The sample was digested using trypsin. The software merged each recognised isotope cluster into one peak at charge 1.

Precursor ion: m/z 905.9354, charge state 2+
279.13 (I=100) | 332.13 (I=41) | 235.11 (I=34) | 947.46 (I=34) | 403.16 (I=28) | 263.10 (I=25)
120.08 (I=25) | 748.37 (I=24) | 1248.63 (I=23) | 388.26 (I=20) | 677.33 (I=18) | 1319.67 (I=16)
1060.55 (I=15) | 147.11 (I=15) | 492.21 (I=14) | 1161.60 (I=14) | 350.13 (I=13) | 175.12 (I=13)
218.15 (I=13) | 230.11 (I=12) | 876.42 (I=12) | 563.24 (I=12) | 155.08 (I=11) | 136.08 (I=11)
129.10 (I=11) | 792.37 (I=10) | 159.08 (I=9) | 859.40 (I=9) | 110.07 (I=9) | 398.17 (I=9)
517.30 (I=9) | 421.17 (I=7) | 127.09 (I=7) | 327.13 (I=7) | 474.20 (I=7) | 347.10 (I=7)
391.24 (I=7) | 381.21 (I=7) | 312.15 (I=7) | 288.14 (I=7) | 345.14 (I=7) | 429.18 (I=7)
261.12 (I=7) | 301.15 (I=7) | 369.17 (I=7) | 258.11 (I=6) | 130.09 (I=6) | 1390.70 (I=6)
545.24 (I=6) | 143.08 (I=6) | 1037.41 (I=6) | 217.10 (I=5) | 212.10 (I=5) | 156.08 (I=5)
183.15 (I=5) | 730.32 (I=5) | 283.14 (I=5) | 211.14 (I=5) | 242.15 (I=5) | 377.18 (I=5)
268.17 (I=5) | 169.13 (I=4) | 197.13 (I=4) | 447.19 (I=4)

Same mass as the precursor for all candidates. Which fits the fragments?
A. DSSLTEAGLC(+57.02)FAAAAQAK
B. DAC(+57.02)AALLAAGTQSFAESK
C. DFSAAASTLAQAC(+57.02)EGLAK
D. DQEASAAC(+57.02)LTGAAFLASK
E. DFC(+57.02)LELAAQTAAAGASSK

Answer: C
Ion types: b and y; matched: 2 for A, 2 for B, 18 for C, 1 for D and 2 for E.

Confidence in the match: very strong
Peak assignments: 120.08 Imm-F, 129.10 y(1)-H2O, 130.09 y(1)-NH3, 143.08 internal AA, 147.11 y(1), 159.08 internal SA, 212.10 internal SAA-H2O, 218.15 y(2), 230.11 internal SAA, 235.11 a(2), 242.15 internal GLA, 263.10 b(2), 301.15 internal SAAA, 332.13 b(3)-H2O, 347.10 internal C(+57.02)EG, 350.13 b(3), 377.18 internal FSAA, 388.26 y(4), 403.16 b(4)-H2O, 421.17 b(4), 474.20 b(5)-H2O, 492.21 b(5), 517.30 y(5), 545.24 b(6)-H2O, 563.24 b(6), 677.33 y(6), 748.37 y(7), 859.40 y(8)-NH3, 876.42 y(8), 947.46 y(9), 1060.55 y(10), 1161.60 y(11), 1248.63 y(12), 1319.67 y(13), 1390.70 y(14)